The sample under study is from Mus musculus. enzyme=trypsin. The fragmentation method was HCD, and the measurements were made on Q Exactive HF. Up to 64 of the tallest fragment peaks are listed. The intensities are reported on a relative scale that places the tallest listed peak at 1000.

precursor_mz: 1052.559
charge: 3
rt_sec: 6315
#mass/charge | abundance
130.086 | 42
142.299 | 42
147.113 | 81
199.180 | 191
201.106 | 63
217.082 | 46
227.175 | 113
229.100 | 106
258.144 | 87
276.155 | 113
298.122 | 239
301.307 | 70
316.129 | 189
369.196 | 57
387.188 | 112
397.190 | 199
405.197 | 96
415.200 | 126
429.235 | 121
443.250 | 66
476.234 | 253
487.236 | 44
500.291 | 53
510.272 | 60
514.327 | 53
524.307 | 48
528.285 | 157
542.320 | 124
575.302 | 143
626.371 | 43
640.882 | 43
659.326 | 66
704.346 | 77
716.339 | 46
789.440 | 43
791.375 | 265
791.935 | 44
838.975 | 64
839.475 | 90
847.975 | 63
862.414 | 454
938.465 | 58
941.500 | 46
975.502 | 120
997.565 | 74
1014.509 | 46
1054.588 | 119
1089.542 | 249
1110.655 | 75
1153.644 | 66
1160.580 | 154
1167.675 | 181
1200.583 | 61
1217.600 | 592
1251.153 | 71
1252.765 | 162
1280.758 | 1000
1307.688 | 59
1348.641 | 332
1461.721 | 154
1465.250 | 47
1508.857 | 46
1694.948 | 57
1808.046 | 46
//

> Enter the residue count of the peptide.
30 residues in total.

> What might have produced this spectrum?
- LISEVIGERLGIPMSVLMGANIASEVAEEK - 99%

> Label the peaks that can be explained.
147.113  y1 +K
276.155  y2 +E
405.197  y3 +E
476.234  y4 +A
575.302  y5 +V
704.346  y6 +E
791.375  y7 +S
862.414  y8 +A
975.502  y9 +I
1089.542  y10 +N
1160.580  y11 +A
1217.600  y12 +G
1348.641  y13 +M
1461.721  y14 +L
938.465  y18^2
1251.153  y24^2
1307.688  y25^2 +I
1465.250  y28^2 +SEV
227.175  b2 +LI
443.250  b4 +SE
542.320  b5 +V
997.565  b9
1110.655  b10 +L
1167.675  b11 +G
1280.758  b12 +I
640.882  b12^2
1508.857  b14 +PM
1694.948  b16 +SV
847.975  b16^2
1808.046  b17 +L
130.086  y1-NH3
258.144  y2-H2O
387.188  y3-H2O
1200.583  y12-NH3
1014.509  y20-H2O^2
524.307  b5-H2O
789.440  b15-H2O^2
838.975  b16-H2O^2
839.475  b16-NH3^2
199.180  a2
514.327  a5
1252.765  a12
201.106  int. PM-CO
217.082  int. SE
229.100  int. PM
415.200  int. PMSV
429.235  int. ISEV
528.285  int. PMSVL
659.326  int. PMSVLM

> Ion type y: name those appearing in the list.
y1, y2, y3, y4, y5, y6, y7, y8, y9, y10, y11, y12, y13, y14, y18, y24, y25 and y28.

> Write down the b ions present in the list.
b2, b4, b5, b9, b10, b11, b12, b14, b16 and b17.

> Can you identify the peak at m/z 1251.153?
What appears at m/z 1251.153 is y24^2, namely the last 24 residues (GERLGIPMSVLMGANIASEVAEEK), charge 2+.